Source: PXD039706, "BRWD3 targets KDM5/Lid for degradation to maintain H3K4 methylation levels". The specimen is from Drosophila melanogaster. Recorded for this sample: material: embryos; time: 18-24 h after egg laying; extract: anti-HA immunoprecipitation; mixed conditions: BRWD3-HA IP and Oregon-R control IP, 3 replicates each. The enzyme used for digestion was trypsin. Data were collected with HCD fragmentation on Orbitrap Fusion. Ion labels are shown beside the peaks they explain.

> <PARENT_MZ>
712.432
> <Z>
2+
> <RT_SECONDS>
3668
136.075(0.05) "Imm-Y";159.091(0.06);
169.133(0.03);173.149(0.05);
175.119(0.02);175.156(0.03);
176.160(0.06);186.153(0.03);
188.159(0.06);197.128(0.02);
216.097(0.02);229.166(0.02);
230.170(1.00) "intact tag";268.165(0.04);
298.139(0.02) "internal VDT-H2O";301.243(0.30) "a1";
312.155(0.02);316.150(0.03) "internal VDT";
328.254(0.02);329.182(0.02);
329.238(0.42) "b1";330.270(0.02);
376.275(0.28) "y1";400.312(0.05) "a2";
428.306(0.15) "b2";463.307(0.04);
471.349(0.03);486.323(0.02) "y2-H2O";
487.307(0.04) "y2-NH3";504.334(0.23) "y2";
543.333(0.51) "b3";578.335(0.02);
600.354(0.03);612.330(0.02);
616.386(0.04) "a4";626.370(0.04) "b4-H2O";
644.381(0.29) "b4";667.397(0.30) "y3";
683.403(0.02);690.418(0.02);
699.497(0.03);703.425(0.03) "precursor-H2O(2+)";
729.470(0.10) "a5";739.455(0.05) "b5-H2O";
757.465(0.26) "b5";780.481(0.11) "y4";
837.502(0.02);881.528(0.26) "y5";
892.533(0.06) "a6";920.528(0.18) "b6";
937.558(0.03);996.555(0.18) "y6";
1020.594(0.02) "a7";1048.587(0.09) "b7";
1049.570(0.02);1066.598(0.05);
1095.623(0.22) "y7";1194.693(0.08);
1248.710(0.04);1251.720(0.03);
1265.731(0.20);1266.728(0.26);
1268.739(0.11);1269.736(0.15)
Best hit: [TMT6plex]-VVDTLYQK[TMT6plex] (confidence 99%)
Mods: a TMT 6/10/11-plex tag on the N-terminus and a TMT 6/10/11-plex tag on K8
Chemical formula: C60[13C]8H112N12[15N]2O18
Calculated mass: 1422.8488 Da
Explained intensity: 76%
Bond coverage: 7 of 7
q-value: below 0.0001
Protein: 26S proteasome non-ATPase regulatory subunit 11 (Rpn6, Q7KLV9)
Species: Drosophila melanogaster